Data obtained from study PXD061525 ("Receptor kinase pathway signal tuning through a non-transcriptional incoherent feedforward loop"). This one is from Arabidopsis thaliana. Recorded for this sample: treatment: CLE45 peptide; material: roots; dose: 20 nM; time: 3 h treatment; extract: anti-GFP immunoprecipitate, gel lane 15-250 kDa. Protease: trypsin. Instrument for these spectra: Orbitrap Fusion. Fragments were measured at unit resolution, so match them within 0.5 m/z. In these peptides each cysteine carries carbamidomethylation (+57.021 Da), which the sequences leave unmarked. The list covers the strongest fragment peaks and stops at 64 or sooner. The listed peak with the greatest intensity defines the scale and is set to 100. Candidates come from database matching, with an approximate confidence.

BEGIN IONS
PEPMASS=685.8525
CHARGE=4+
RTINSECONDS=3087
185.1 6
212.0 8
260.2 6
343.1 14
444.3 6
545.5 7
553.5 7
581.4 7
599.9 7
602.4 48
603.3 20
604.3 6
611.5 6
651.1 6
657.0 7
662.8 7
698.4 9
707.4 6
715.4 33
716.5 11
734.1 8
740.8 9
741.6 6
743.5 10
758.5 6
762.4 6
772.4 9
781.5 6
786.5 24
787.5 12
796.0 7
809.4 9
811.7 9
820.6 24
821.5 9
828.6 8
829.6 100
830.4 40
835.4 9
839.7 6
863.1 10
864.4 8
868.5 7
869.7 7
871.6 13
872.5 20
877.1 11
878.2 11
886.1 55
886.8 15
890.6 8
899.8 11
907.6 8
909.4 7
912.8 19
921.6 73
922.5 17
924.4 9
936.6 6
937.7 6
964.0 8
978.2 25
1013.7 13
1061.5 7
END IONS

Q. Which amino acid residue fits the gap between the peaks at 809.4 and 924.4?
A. The two peaks differ by 115.0; this matches aspartate (D), residue mass 115.0.

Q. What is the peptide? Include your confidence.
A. ATGDVHIDDHHTNEDIALAIGTALLK
ID confidence: confident, 99%

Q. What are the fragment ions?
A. 260.2: y2, 545.5: y5, 602.4: y6, 715.4: y7, 786.5: y8, 899.8: y9, 890.6: y25 3+, 581.4: b6, 809.4: b8, 924.4: b9, 1061.5: b10, 707.4: b13 2+, 829.6: b15 2+, 886.1: b16 2+, 921.6: b17 2+, 978.2: b18 2+, 1013.7: b19 2+, 212.0: b3-H2O, 877.1: b16-H2O 2+, 698.4: y7-NH3 or b13-H2O 2+, 603.3: y6 iso1, 716.5: y7 iso1, 787.5: y8 iso1

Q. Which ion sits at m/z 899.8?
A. The m/z 899.8 peak is y9, meaning the last 9 residues (LAIGTALLK), charge 1+.

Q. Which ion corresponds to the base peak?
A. The peak at m/z 829.6 is b15 2+: the first 15 residues (ATGDVHIDDHHTNED), charge 2+.

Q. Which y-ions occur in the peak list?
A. y2, y5, y6, y7, y8, y9 and y25.

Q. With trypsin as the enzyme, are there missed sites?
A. None present.